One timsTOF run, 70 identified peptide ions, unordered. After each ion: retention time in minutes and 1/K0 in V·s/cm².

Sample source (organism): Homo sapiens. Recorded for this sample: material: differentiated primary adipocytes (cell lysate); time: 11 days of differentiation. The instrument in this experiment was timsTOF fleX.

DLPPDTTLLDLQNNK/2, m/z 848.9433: 46.2 min, 1/K0 1.053
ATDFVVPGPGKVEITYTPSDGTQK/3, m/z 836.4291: 41.0 min, 1/K0 0.957
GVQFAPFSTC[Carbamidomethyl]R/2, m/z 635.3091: 37.0 min, 1/K0 0.912
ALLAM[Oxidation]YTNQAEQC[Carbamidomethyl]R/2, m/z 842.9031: 26.3 min, 1/K0 1.029
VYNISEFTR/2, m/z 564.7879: 34.2 min, 1/K0 0.871
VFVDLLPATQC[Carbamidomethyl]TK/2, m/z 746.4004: 47.5 min, 1/K0 0.994
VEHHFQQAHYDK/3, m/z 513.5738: 4.6 min, 1/K0 0.764
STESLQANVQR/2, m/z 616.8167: 6.6 min, 1/K0 0.883
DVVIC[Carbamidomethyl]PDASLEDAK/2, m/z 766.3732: 31.3 min, 1/K0 1.008
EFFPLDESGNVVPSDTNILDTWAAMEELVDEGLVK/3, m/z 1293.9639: 81.0 min, 1/K0 1.123
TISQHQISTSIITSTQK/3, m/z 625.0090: 23.2 min, 1/K0 0.877
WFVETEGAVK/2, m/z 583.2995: 32.9 min, 1/K0 0.877
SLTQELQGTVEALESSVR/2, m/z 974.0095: 79.8 min, 1/K0 1.135
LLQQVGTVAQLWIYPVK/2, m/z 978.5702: 74.9 min, 1/K0 1.123
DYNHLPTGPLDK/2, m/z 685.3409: 24.2 min, 1/K0 0.943
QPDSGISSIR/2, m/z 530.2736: 9.1 min, 1/K0 0.837
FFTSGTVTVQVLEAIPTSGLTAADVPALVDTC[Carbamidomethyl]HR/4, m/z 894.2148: 79.2 min, 1/K0 1.093
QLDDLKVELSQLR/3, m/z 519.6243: 46.1 min, 1/K0 0.800
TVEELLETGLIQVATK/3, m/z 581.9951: 78.6 min, 1/K0 0.865
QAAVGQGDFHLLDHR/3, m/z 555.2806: 26.0 min, 1/K0 0.799
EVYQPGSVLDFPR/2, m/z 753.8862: 47.0 min, 1/K0 0.985
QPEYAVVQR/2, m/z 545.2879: 8.9 min, 1/K0 0.849
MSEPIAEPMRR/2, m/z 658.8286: 10.9 min, 1/K0 0.909
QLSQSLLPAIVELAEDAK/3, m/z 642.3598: 79.9 min, 1/K0 0.905
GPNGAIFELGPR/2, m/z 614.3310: 40.8 min, 1/K0 0.880
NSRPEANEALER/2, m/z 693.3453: 5.4 min, 1/K0 0.929
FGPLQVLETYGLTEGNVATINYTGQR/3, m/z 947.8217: 79.5 min, 1/K0 1.102
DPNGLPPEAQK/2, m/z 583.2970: 6.8 min, 1/K0 0.844
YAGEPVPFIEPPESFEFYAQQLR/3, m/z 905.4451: 79.1 min, 1/K0 1.048
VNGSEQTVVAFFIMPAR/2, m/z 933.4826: 73.2 min, 1/K0 1.091
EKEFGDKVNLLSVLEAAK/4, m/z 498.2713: 58.0 min, 1/K0 0.795
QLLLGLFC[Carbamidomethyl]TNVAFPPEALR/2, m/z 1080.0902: 79.8 min, 1/K0 1.218
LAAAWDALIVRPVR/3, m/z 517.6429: 53.1 min, 1/K0 0.846
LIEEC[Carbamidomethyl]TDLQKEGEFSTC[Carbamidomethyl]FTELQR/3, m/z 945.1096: 47.3 min, 1/K0 0.990
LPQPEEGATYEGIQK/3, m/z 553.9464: 20.9 min, 1/K0 0.824
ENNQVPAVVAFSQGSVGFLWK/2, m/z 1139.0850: 78.7 min, 1/K0 1.206
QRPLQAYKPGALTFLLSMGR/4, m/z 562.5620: 62.3 min, 1/K0 0.851
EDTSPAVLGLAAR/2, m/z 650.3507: 32.4 min, 1/K0 0.921
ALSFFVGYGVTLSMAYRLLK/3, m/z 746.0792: 80.2 min, 1/K0 0.998
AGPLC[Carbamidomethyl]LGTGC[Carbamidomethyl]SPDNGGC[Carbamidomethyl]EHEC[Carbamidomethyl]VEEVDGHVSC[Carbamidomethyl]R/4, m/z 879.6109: 27.0 min, 1/K0 1.004
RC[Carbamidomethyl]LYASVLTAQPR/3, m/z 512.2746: 27.3 min, 1/K0 0.815
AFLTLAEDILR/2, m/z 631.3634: 78.2 min, 1/K0 0.938
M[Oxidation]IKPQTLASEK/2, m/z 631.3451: 6.5 min, 1/K0 0.928
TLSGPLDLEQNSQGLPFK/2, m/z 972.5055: 54.5 min, 1/K0 1.117
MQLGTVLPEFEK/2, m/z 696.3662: 51.7 min, 1/K0 0.956
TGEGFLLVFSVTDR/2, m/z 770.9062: 75.9 min, 1/K0 0.999
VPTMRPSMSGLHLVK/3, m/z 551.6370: 29.0 min, 1/K0 0.858
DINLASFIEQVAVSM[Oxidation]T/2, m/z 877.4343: 81.3 min, 1/K0 1.061
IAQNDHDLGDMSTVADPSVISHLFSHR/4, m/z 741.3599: 55.6 min, 1/K0 0.940
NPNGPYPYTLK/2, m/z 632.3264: 22.9 min, 1/K0 0.904
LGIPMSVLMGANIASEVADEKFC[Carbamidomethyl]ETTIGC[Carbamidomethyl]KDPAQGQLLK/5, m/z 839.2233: 78.8 min, 1/K0 0.992
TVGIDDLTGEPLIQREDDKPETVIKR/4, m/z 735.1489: 36.9 min, 1/K0 0.896
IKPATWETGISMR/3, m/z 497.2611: 29.9 min, 1/K0 0.778
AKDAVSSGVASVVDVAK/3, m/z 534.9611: 29.0 min, 1/K0 0.830
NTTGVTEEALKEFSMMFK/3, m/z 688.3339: 78.7 min, 1/K0 0.908
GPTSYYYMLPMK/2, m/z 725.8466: 49.5 min, 1/K0 0.978
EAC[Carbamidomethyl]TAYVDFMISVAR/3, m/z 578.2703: 68.4 min, 1/K0 0.839
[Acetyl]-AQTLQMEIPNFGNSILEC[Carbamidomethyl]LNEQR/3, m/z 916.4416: 80.3 min, 1/K0 1.003
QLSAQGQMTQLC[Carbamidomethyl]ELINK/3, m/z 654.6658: 54.7 min, 1/K0 0.867
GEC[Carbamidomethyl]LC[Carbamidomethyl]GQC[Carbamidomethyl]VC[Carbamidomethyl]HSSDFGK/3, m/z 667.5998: 12.3 min, 1/K0 0.815
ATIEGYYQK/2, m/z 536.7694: 12.1 min, 1/K0 0.849
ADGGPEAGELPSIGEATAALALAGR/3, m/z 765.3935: 73.7 min, 1/K0 0.992
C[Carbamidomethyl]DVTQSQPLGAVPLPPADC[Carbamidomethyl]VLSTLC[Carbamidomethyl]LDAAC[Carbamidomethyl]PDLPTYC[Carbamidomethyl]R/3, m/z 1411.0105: 79.2 min, 1/K0 1.171
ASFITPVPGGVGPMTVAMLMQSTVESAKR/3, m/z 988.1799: 79.7 min, 1/K0 1.090
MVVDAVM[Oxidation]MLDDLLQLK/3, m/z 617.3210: 81.0 min, 1/K0 0.876
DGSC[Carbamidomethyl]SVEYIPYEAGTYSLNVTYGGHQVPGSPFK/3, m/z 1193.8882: 60.2 min, 1/K0 1.074
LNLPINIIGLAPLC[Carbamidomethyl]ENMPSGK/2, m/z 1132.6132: 79.2 min, 1/K0 1.227
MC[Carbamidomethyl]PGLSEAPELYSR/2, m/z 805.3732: 34.0 min, 1/K0 1.008
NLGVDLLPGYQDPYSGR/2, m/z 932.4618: 53.8 min, 1/K0 1.092
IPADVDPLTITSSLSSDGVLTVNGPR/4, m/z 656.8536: 72.6 min, 1/K0 0.909